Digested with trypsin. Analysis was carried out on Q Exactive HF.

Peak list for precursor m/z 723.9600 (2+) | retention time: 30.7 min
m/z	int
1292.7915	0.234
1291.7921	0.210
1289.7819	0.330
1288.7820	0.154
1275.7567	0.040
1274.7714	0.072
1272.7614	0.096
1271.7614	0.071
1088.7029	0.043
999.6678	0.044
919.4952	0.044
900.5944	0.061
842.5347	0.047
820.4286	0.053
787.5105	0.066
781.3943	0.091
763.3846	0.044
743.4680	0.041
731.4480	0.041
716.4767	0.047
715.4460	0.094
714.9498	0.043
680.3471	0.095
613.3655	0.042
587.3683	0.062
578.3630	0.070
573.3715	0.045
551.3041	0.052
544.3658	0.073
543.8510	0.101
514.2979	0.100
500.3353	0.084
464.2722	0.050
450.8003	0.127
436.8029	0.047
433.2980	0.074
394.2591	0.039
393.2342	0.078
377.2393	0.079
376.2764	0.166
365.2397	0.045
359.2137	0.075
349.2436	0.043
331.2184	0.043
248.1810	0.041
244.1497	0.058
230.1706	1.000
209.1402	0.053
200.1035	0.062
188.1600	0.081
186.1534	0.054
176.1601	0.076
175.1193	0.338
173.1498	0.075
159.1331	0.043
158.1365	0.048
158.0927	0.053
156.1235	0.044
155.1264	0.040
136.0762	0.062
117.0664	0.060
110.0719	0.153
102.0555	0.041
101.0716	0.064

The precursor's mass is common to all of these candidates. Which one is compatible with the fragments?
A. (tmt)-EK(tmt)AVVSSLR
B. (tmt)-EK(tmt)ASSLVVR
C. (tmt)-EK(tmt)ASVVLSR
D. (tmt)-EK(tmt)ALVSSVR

Choice D ((tmt)-EK(tmt)ALVSSVR). The b and y ion matches total 6 for A, 8 for B, 7 for C and 12 for D.

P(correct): 0.99
Assigned peaks:
y1	175.1193
y7	731.4480
y8	1088.7029
b1	359.2137
b2	716.4767
b3	787.5105
b4	900.5944
b4(2+)	450.8003
b5	999.6678
b5(2+)	500.3353
b6(2+)	543.8510
b7(2+)	587.3683
y1-17	158.0927
b7-18(2+)	578.3630
a1	331.2184
prec-18(2+)	714.9498
prec-17(2+)	715.4460
immonium E	102.0555
whole tag	230.1706